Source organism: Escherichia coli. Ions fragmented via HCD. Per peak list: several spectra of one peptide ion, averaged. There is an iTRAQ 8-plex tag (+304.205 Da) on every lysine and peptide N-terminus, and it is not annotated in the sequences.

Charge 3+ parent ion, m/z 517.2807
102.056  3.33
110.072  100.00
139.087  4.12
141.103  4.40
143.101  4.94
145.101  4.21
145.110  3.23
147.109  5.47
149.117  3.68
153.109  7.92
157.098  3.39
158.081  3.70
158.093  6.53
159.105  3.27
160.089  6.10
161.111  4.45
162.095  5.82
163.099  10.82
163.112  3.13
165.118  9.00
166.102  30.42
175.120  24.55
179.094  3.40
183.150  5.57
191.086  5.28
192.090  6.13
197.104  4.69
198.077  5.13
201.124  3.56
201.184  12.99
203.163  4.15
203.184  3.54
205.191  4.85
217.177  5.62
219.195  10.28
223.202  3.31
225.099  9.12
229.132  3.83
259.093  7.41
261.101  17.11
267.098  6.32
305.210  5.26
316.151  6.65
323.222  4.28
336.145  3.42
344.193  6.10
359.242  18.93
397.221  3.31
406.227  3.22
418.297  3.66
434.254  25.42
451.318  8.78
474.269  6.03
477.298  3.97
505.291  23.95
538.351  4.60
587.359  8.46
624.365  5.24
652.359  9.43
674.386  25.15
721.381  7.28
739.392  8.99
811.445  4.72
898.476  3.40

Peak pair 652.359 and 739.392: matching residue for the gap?
The observed gap, 87.033, agrees with the residue mass of serine (S), 87.032.

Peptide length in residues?
11 amino acid residues.

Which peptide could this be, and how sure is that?
EAFSHSLDLAR, firm

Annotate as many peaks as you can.
102.056 imm(E); 110.072 imm(H); 158.093 y1-NH3; 175.120 y1; 197.104 int SH-CO; 201.124 int SL; 225.099 int SH; 229.132 y2-NH3; 305.210 whole tag; 316.151 int SLD; 359.242 y3; 397.221 y7-H2O^2+; 406.227 y7^2+; 434.254 b1; 474.269 y4; 477.298 a2; 505.291 b2; 587.359 y5; 624.365 a3; 652.359 b3; 674.386 y6; 721.381 b4-H2O; 739.392 b4; 811.445 y7; 898.476 y8